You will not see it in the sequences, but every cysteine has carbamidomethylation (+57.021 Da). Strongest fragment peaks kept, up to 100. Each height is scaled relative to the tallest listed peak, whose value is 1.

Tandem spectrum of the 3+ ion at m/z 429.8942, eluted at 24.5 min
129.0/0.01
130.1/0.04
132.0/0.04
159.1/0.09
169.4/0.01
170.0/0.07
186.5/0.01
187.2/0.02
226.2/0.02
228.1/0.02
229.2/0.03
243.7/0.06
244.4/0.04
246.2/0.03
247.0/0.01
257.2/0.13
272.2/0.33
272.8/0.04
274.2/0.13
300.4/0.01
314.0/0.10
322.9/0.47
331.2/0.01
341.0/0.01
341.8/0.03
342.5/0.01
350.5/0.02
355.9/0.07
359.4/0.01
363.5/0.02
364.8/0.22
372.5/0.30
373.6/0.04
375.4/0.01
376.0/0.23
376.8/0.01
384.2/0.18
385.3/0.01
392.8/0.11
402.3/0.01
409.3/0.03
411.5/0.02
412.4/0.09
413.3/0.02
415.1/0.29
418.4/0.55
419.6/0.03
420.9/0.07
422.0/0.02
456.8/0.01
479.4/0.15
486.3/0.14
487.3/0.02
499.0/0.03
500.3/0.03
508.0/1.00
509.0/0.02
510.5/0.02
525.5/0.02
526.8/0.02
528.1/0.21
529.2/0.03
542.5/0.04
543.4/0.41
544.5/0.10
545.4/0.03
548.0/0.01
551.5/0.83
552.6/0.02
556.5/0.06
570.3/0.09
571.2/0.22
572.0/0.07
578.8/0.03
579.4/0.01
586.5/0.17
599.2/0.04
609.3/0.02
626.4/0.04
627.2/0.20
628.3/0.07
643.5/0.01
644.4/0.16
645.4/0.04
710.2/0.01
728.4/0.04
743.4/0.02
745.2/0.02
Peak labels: 486.3: y5 | 543.4: y6 +G | 272.2: y6(2+) | 479.4: y10(2+) | 508.0: y11(2+) +G | 551.5: y12(2+) +S | 274.2: b2 +WS | 571.2: b12(2+) | 226.2: y2-H2O | 728.4: b7-NH3 | 392.8: b8-H2O(2+) | 246.2: a2 | 322.9: y7(2+) or b6(2+) | 372.5: y8(2+) or y3 | 412.4: y4-NH3 or b4-H2O | 644.4: y7 or b6 | 159.1: immonium W | 487.3: y5 M+1 | 544.5: y6 M+1
Leading candidate: WSGVN[Deamidated]VTGGGKPK
Confidence: 0.95
Modified residues: deamidation on N5
Molecular formula: C57H90N16O18
Calculated monoisotopic mass: 1286.6619 Da
Precursor mass error: -0.9 ppm
Explained intensity: 54%

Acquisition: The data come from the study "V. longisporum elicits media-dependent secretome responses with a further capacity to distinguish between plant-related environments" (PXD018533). Sample from Verticillium longisporum. The study compares the secreted proteins (exoproteome) of the vascular plant pathogen Verticillium longisporum grown in different media, including non-plant media, pectin-rich simulated xylem medium and xylem sap extracted from Brassica napus. Pre-grown mycelium was shifted into each medium for four days, and supernatant proteins were analysed by gel-based label-free LC-MS/MS. Sample details: strain: Vl43; material: culture supernatant (exoproteome); medium: simulated xylem medium; time: 4 days in test medium after 4 days pre-culture. The peptides result from digestion with trypsin. Instrument = LTQ Orbitrap Velos; fragmentation = CID. Low-resolution MS/MS; allow 0.5 m/z on fragment masses.